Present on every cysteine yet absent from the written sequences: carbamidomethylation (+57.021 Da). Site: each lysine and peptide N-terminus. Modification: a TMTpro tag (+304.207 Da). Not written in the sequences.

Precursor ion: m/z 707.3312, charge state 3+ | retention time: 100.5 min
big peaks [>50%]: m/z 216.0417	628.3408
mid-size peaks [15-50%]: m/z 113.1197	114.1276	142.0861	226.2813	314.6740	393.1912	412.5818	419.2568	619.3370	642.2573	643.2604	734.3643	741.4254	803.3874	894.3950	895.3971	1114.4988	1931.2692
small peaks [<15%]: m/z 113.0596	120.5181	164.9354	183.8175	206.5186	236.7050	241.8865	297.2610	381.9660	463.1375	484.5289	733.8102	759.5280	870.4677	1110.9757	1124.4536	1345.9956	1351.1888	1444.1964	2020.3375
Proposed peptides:
  NAEDCLY(ph)ELPENIR (confidence 99%)
Calculated mass: 2118.9618 Da | Error: +4.7 ppm | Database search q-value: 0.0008 | Protein match: Splicing factor C9orf78 (C9orf78, Q9NZ63) | Residues: 141-154 | Organism: Homo sapiens
Peak assignments:
m/z 628.34: y(5)
m/z 314.67: y(5)++
m/z 741.43: y(6)
m/z 870.47: y(7)
m/z 419.26: b(1)
m/z 619.34: b(3)
m/z 734.36: b(4)
m/z 894.40: b(5)
m/z 216.04: Y(ph) immonium
m/z 895.40: b(5) isotope

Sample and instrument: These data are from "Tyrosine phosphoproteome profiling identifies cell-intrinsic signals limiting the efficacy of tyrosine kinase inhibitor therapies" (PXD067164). Sample from Homo sapiens. Conditions of this sample: material: cultured cancer cells; medium: RPMI-1640 with 10% FBS; extract: phosphotyrosine peptide immunoprecipitation then Fe-NTA enrichment. Digestion was done with trypsin. MS instrument: Orbitrap Exploris 480 | fragmentation: HCD.